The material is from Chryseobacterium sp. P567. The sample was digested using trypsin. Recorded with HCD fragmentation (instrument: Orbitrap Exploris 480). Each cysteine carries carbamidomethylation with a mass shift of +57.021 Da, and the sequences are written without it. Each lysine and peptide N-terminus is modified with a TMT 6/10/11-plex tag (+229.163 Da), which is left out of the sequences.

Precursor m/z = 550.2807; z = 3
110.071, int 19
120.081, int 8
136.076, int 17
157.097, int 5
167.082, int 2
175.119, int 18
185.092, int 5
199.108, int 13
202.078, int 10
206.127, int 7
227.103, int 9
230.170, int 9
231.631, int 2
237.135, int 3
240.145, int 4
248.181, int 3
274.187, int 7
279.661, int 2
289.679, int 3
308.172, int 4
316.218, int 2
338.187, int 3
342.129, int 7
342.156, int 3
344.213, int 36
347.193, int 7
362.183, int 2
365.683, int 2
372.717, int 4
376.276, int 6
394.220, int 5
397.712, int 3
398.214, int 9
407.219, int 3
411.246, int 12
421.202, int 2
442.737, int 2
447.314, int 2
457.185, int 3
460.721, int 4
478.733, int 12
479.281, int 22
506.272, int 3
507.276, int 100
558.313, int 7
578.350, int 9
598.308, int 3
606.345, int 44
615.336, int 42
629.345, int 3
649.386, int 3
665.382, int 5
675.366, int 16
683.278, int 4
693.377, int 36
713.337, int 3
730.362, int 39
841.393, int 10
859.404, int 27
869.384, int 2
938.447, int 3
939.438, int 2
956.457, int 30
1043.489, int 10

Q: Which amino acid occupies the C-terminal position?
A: R, arginine.

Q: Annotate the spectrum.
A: y1 +R (175.119), y2 +V (274.187), y3 +H (411.246), y3^2+ (206.127), y4 +F (558.313), y4^2+ (279.661), y5 +G (615.336), y5^2+ (308.172), y6 +D (730.362), y6^2+ (365.683), y7 +E (859.404), y8 +P (956.457), y8^2+ (478.733), y9 +S (1043.489), b1 +N (344.213), b2 +Y (507.276), b3 +V (606.345), b4 +S (693.377), y3-NH3 (394.220), y5-NH3 (598.308), y6-NH3 (713.337), y7-H2O (841.393), y7-H2O^2+ (421.202), y8-H2O (938.447), y8-NH3 (939.438), b4-H2O (675.366), a1 (316.218), a2 (479.281), a3 (578.350), a4 (665.382), internal SP-CO (157.097), internal SP-H2O (167.082), internal SP (185.092), internal PE-CO (199.108), internal PE (227.103), internal HV (237.135), internal PED (342.129), internal GFH (342.156), internal DGFH (457.185), internal PEDGFH (683.278), immonium H (110.071), immonium F (120.081), immonium Y (136.076), cleaved tag (230.170)

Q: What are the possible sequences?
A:
* NYVSPEDGFHVR | 0.99